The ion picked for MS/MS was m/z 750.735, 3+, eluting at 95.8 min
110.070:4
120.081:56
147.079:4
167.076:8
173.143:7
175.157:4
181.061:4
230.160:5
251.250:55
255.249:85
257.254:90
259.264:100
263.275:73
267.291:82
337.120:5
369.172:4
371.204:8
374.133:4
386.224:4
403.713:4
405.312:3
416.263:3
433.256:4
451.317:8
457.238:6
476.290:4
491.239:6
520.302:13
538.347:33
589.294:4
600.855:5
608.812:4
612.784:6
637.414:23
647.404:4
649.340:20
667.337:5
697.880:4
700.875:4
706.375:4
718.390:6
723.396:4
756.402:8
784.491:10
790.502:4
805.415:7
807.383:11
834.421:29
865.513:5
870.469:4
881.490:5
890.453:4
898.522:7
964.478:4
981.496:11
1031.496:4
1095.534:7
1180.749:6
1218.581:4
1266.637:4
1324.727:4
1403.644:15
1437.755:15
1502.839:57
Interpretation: [TMTpro]-GTGEGQFNEQNFVSK[TMTpro]
ID confidence: 0.90
Cleavages seen: 11 of 14; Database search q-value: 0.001; Residues whose order the peaks leave open: G1-G3, E9-Q10
Interpreted peaks: 120.081 imm. F; 538.347 y2; 834.421 b6; 637.414 y3; 649.340 b4; 520.302 b3; 981.496 b7; 784.491 y4; 451.317 y1; 898.522 y5; 1095.534 b8; 881.490 y5-NH3; 706.375 b5; 964.478 b7-NH3

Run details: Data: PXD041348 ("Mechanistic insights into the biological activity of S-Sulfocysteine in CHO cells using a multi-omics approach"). Sample species: Cricetulus griseus. The study examines how S-sulfocysteine, a cysteine derivative used in feeds, is taken up and metabolized by antibody-producing CHO-K1 GS cells during a fed-batch process. Cells fed cysteine or S-sulfocysteine were sampled over culture days for metabolomics and TMT-based proteomics. These runs are high-pH fractions of one TMT-multiplexed day-10 proteome sample. Experimental condition: run type: fraction series; strain: CHO-K1 GS; material: cells; extract: tryptic peptides, high pH reversed-phase fraction; fraction: fraction 2. Proteins were subjected to digestion with trypsin. Instrument | timsTOF Pro.